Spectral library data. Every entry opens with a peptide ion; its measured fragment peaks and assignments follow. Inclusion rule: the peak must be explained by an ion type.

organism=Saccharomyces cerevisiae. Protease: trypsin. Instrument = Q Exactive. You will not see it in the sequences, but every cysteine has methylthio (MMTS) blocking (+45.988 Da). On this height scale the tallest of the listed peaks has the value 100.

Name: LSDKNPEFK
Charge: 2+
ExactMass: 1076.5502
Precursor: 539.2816
mz: [84.081,86.097,120.081,129.102,130.086,147.113,173.128,201.123,209.091,212.102,227.102,244.129,276.170,294.181,298.139,313.149,323.134,331.160,341.144,358.172,374.171,381.710,405.211,439.225,444.245,445.203,469.242,482.740,502.264,520.276,541.262,558.287,616.308,617.296,634.316,762.412,767.357,784.377,877.438,964.470]
rel: [24,100,13,50,15,31,20,12,2,4,6,10,6,42,4,2,2,5,6,2,4,6,2,5,4,7,1,28,1,38,2,12,5,4,21,16,4,10,20,23]
ann: ["Imm-K-NH3","Imm-L/I","Imm-F","y_1-H2O","y_1-NH3","y_1","a_2","b_2","internal PE-H2O","internal NP","internal PE","internal DK","y_2-H2O","y_2","b_3-H2O","internal SDK-H2O","internal NPE-H2O","internal SDK","internal NPE","internal DKN","internal PEF","y_6^2","y_3-H2O","y_7^2","b_4","internal SDKN","internal KNPE","y_8^2","y_4-H2O","y_4","b_5-NH3","b_5","y_5-H2O","y_5-NH3","y_5","y_6","b_7-NH3","b_7","y_7","y_8"]
Reliability: 99%

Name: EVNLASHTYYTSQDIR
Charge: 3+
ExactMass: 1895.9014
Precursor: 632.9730
mz: [136.075,175.119,200.138,201.123,211.107,216.097,225.097,228.133,229.118,288.202,325.150,326.148,343.159,397.181,403.229,531.287,618.321,642.304,676.811,719.365,721.338,834.408,834.898,882.431,997.470,1045.495,1146.541,1370.632]
rel: [49,26,44,67,23,10,14,23,11,100,46,11,9,9,10,17,29,11,10,45,5,11,10,37,5,30,29,9]
ann: ["Imm-Y","y_1","internal NL-CO","a_2","b_2-H2O","internal SQ","internal SH","internal NL","b_2","y_2","b_3-H2O","internal SHT","b_3","internal ASHT","y_3","y_4","y_5","y_10^2","y_11-H2O^2","y_6","y_12^2","b_8-H2O","y_14^2","y_7","b_9-H2O","y_8","y_9","y_11"]
Reliability: 99%

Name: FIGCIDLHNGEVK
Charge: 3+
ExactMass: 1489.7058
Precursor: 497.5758
mz: [110.071,120.081,129.102,130.086,143.117,147.113,171.112,187.071,201.123,207.026,229.118,233.164,246.181,261.159,320.109,432.242,435.136,546.283,615.783,683.336,796.425,911.460]
rel: [32,100,41,29,3,34,3,3,7,3,8,46,15,7,4,3,7,8,4,20,9,19]
ann: ["Imm-H","Imm-F","y_1-H2O","y_1-NH3","internal IG-CO","y_1","internal IG","internal GE","internal ID-CO","internal GC","internal ID","a_2","y_2","b_2","internal IGC","y_4","internal GCID","y_5","y_11^2","y_6","y_7","y_8"]
Reliability: 99%